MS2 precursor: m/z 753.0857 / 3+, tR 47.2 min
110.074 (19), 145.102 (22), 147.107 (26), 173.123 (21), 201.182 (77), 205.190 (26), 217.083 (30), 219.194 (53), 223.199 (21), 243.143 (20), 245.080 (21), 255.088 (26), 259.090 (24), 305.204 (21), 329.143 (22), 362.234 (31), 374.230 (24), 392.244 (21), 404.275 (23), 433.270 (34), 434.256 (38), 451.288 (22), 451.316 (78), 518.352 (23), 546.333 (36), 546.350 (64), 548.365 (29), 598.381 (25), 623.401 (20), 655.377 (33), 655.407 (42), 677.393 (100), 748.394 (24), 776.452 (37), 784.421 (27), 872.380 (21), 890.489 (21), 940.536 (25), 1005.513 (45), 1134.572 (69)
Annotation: internal VND at 329.143, b1 at 362.234, b2 at 433.270, y1 at 451.316, a3 at 518.352, b3 at 546.350, y2 at 598.381, y3 at 655.407, b4 at 677.393, b5 at 776.452, b6 at 890.489, b8 at 1134.572
Possible identities:
1) (+304.21)-GALMVNDELLLEGFK(+304.21) (prob. 0.50)
2) (+304.21)-GALMVNDELILEGFK(+304.21) (prob. 0.50)
The I/L forms fit the peaks equally well.

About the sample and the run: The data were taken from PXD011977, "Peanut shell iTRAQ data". The biological source of the sample is Arachis hypogaea. Recorded for this sample: run type: fraction series; material: shell; extract: high-pH reversed-phase peptide fraction; itraq channels: mixed treatment conditions. Protease used: trypsin. The instrument in this experiment was TripleTOF 5600.